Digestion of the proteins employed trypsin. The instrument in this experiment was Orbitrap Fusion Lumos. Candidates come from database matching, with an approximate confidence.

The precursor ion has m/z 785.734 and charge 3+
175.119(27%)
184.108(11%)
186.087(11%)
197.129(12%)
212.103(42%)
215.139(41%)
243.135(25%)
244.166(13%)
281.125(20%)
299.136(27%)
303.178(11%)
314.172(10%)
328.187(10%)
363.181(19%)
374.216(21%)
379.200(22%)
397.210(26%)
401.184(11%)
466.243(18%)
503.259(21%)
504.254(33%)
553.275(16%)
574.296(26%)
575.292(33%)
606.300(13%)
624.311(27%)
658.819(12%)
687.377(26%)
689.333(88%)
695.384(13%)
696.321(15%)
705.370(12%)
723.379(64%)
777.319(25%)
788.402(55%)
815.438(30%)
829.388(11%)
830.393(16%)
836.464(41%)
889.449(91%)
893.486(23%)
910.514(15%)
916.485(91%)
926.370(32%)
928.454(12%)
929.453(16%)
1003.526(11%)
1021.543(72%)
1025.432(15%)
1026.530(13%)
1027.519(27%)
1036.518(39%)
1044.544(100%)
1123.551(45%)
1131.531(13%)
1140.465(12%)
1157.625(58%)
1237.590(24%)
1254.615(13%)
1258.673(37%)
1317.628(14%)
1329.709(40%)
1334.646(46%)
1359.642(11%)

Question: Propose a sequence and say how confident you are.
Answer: GTGLHSAVLGQPNSFTVNASNAGR
Reliability: almost certain

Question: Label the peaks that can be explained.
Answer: 175.119 -> y1, 184.108 -> internal PN-CO, 186.087 -> internal GQ, 212.103 -> internal PN, 281.125 -> internal PNS-H2O, 299.136 -> internal PNS, 303.178 -> y3, 466.243 -> b5, 504.254 -> y5, 553.275 -> b6, 575.292 -> y6, 606.300 -> b7-H2O, 624.311 -> b7, 658.819 -> y13-H2O^2, 689.333 -> y7, 695.384 -> a8, 705.370 -> b8-H2O, 723.379 -> b8, 788.402 -> y8, 836.464 -> b9, 889.449 -> y9, 893.486 -> b10, 1003.526 -> b11-H2O, 1021.543 -> b11, 1036.518 -> y10, 1123.551 -> y11, 1237.590 -> y12, 1317.628 -> y13-NH3, 1334.646 -> y13

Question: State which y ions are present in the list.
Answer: y1, y3, y5, y6, y7, y8, y9, y10, y11, y12 and y13.

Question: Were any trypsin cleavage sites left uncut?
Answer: Count: 0.

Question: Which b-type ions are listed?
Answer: b5, b6, b7, b8, b9, b10 and b11.